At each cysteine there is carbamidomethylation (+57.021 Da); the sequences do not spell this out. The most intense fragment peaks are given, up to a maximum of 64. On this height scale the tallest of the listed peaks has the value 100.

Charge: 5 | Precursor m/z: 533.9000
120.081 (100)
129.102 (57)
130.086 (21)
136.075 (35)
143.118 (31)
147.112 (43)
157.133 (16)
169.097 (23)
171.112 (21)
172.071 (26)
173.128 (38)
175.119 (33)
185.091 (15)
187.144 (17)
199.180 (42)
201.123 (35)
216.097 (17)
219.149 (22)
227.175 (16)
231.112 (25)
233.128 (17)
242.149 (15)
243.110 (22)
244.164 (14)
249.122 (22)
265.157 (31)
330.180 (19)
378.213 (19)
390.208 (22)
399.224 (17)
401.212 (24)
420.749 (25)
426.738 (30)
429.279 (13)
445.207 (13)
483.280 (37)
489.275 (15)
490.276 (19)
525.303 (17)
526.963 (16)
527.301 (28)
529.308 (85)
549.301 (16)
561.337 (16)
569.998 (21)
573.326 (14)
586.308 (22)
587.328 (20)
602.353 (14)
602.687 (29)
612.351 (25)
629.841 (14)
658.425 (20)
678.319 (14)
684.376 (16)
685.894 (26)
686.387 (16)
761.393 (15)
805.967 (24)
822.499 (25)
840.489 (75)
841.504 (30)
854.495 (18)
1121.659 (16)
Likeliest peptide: EFVSPSLTPPPAIAHPALPTIPERK [90%]
PTMs: none
Monoisotopic mass: 2664.4639 Da
Error: -0.1 ppm
Matched intensity: 41%
Peak identities: 147.112 y1, 529.308 y4, 265.157 y4²⁺, 840.489 y7, 420.749 y7²⁺, 1121.659 y10, 561.337 y10²⁺, 805.967 y15²⁺, 854.495 y16²⁺, 569.998 y16³⁺, 602.353 y17³⁺, 129.102 y1-H2O, 130.086 y1-NH3, 445.207 b4-H2O, 249.122 a2, 399.224 int PSLT, 490.276 int PAIAH, 587.328 int PPAIAH, 120.081 imm. F, 602.687 y17³⁺+i

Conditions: The sample originates from Homo sapiens. The sample: run type: fraction series; strain: HEK293; material: cells; dose: 1 mg peptide; fraction: 04. Enzyme: trypsin. MS/MS fragmentation: HCD.